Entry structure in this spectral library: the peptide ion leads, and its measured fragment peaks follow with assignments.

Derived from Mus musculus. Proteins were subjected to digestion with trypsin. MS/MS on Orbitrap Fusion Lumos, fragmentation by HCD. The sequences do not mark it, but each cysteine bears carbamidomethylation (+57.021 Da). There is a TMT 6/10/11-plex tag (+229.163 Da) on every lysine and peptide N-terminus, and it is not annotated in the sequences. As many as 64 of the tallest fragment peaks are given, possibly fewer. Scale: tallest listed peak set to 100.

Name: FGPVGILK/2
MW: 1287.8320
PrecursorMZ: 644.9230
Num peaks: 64
120.081 2 imm F
125.745 2
155.081 2 int GP
173.149 5
175.156 3
176.159 5
178.202 16
186.153 3
188.159 7
197.128 2 int PV
229.166 2
230.170 100 tag ion
254.150 6 int GPV
263.192 3
311.171 3 int GPVG
332.231 2
335.241 2
339.239 2
349.244 27 a1
367.234 4 int PVGI
376.276 47 y1
377.239 40 b1
396.261 5
406.265 4 a2
424.256 4
434.260 34 b2
489.360 44 y2
502.336 2
509.345 2
531.313 4 b3
537.340 2
602.386 24 a4
602.444 11 y3
618.374 2
630.381 20 b4
635.918 2 p-H2O(2+)
659.400 2
659.465 52 y4
683.444 2
687.403 42 b5
701.468 2
754.483 2
755.480 4
758.488 3
758.534 8 y5
768.519 2
772.491 21 a6
800.487 34 b6
855.586 36 y6
885.575 4 a7
894.597 2
912.607 68 y7
913.570 21 b7
931.581 9
974.580 2
980.600 2
1059.676 25
1101.685 3
1103.692 2
1113.694 3
1116.699 4
1130.712 24
1131.710 66
1134.720 68
ID confidence: firm

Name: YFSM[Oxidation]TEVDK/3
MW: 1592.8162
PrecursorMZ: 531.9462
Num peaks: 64
120.081 11 imm F
153.066 4
167.081 3
170.045 4
178.201 17
183.113 6
203.102 5 int TE-CO
213.087 3 int TE-H2O
230.170 35 tag ion
231.080 6
231.097 6 int TE
236.103 4
256.657 3
305.165 11
332.686 4
346.684 6
365.239 9 a1
374.205 8
376.276 79 y1
378.683 3
383.211 4
388.203 13
392.215 3
393.234 49 b1
397.208 5
415.210 3
438.726 3
447.732 11
461.730 6
473.328 3
479.731 3
491.303 100 y2
493.728 3
512.307 13 a2
513.015 15
513.266 7
540.302 57 b2
557.329 5
590.371 80 y3
599.339 13 a3
609.323 64 b3-H2O
627.334 70 b3
644.360 4
682.376 7
692.361 4
701.403 14 y4-H2O
710.371 16 b4-CH4SO
719.413 15 y4
728.381 13
756.358 4 b4-H2O
767.391 4
774.369 26 b4
783.422 5
793.408 9
811.419 6 b5-CH4SO
820.461 10 y5
831.390 5
847.423 4 a5
857.405 9 b5-H2O
875.416 9 b5
912.464 6
922.450 4
940.460 9 b6-CH4SO
1004.459 6 b6
ID confidence: firm

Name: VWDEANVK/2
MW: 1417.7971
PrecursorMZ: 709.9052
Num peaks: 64
136.076 3
159.092 3 imm W
173.150 5
175.156 3
176.160 6
178.203 23
186.153 3
188.160 6
226.119 3
229.167 3
230.161 2
230.170 100 tag ion
301.244 38 a1
315.260 3
329.239 44 b1
343.255 3
376.276 47 y1
431.156 3 int WDE
433.298 3
458.281 9
459.285 10
460.287 11
473.329 3
475.344 14 y2
487.323 4 a2
504.334 3
515.318 10 b2
532.346 2
572.361 3 y3-NH3
589.387 17 y3
630.345 51 b3
657.358 3
660.424 21 y4
700.900 4 p-H2O(2+)
701.393 4 p-NH3(2+)
702.442 3
703.445 5
704.448 7
731.391 6 a4
759.387 25 b4
771.456 7 y5-H2O
789.466 33 y5
802.433 4 a5
830.424 17 b5
887.469 3 y6-NH3
904.493 21 y6
916.472 7 a6
936.453 3
944.467 37 b6
958.566 5
959.569 8
1015.540 6 a7
1042.575 3
1043.535 18 b7
1061.545 5
1073.547 5 y7-NH3
1075.598 2
1090.572 44 y7
1189.640 12
1243.656 8
1246.664 6
1260.680 21
1261.677 29
1264.685 35
ID confidence: firm

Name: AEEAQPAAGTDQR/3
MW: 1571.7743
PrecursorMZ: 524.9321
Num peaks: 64
141.102 12 int PA-CO
158.092 2 y1-NH3
169.097 11 int PA
175.119 7 y1
178.198 5
178.204 20
181.097 2
200.103 3 int AQ
230.170 6 tag ion
240.134 3 int PAA
269.124 2
273.212 2 a1
280.150 3
285.166 2 y2-H2O
286.151 6 y2-NH3
297.156 2 int AQP
301.207 7 b1
303.177 63 y2
315.668 5
384.152 2
401.178 3 y3-NH3
402.254 3 a2
408.204 5 y8(2+)
412.240 2 b2-H2O
415.013 2
415.214 2
418.204 3 y3
430.250 23 b2
513.230 2 int PAAGTD
519.252 3 y4
531.297 18 a3
541.282 2 b3-H2O
558.263 2 y5-H2O
559.292 100 b3
566.070 3
566.271 3
566.472 4
576.273 22 y5
584.323 2
602.335 12 a4
612.319 4 b4-H2O
629.298 2 y6-H2O
630.289 2 y6-NH3
630.329 59 b4
647.310 43 y6
647.356 24
681.099 2
681.303 2
681.503 2
700.337 2 y7-H2O
710.309 2
710.713 4
718.347 31 y7
730.393 16 a5
740.376 2 b5-H2O
741.361 5 b5-NH3
758.388 49 b5
758.440 2
771.371 2
797.389 2 y8-H2O
798.375 3 y8-NH3
815.400 67 y8
909.454 2 b7-NH3
926.432 2 y9-NH3
ID confidence: firm